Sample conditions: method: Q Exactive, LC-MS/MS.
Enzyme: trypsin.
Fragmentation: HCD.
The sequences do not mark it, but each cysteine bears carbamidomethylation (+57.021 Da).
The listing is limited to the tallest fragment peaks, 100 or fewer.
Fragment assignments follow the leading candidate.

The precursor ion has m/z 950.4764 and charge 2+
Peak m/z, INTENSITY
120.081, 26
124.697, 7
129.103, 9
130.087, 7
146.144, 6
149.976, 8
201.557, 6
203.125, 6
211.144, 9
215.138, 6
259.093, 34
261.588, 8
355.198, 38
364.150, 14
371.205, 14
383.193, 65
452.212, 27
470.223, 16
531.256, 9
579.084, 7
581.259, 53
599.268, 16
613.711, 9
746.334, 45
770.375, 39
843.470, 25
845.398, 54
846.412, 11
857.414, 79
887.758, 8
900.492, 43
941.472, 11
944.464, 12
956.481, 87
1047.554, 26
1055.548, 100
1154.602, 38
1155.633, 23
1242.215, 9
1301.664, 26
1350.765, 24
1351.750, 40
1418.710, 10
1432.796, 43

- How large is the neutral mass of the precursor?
  Result 1898.938 Da; calc: (m/z − 1.00728) × 2.

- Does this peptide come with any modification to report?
  Yes. Modification entry: cyclisation to pyroglutamate on the N-terminus.

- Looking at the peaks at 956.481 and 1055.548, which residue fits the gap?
  The peaks are 99.067 apart, matching valine (V) with residue mass 99.068.

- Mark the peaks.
  immonium F = 120.081 | y1-H2O = 129.103 | y1-NH3 = 130.087 | internal TL = 215.138 | a4 = 355.198 | internal SEF = 364.150 | y3 = 371.205 | b4 = 383.193 | b5-H2O = 452.212 | b5 = 470.223 | b6-H2O = 581.259 | b6 = 599.268 | b7 = 746.334 | y7 = 770.375 | b8 = 845.398 | y8 = 857.414 | precursor-H2O++ = 941.472 | b9 = 944.464 | y9 = 956.481 | y10 = 1055.548 | y11 = 1154.602 | y12 = 1301.664

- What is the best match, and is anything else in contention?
  [-17.0265]-QGTLSEFVVVSGNEVSHK (prob. 0.98)

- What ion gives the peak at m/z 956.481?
  The annotation at m/z 956.481 is y9, which stands for the last 9 residues (VSGNEVSHK), charge 1+.